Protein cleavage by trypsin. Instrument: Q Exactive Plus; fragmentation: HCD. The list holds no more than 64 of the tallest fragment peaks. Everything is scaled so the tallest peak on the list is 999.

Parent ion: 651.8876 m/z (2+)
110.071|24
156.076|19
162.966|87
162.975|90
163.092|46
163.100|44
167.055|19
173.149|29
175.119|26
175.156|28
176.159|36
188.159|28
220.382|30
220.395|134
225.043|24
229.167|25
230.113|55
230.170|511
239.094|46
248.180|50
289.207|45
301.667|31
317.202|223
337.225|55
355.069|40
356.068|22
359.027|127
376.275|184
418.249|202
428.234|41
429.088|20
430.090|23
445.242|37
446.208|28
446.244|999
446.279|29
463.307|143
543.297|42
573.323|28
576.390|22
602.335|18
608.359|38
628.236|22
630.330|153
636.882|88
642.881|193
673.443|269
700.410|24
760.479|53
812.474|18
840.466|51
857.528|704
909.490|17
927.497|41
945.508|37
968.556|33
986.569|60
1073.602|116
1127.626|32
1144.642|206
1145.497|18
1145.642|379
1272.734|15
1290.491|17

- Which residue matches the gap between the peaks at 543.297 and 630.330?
  Gap 87.033: serine (S), residue mass 87.032.

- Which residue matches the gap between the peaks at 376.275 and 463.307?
  A gap of 87.032 fits serine (S), residue mass 87.032.

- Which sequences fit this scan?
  {"[TMT6plex]-SEPSPLSK[TMT6plex]": "99%"}

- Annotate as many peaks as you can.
  * 230.17 = intact tag
* 289.21 = a1
* 317.20 = b1
* 337.23 = y4^2
* 376.28 = y1
* 418.25 = a2
* 428.23 = b2-18
* 446.24 = b2
* 446.28 = y2-17
* 463.31 = y2
* 543.30 = b3
* 576.39 = y3
* 602.34 = a4
* 630.33 = b4
* 642.88 = precursor-18^2
* 673.44 = y4
* 760.48 = y5
* 812.47 = a6
* 840.47 = b6
* 857.53 = y6
* 909.49 = b7-18
* 927.50 = b7
* 968.56 = y7-18
* 986.57 = y7

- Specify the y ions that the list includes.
  y1, y2, y3, y4, y5, y6 and y7.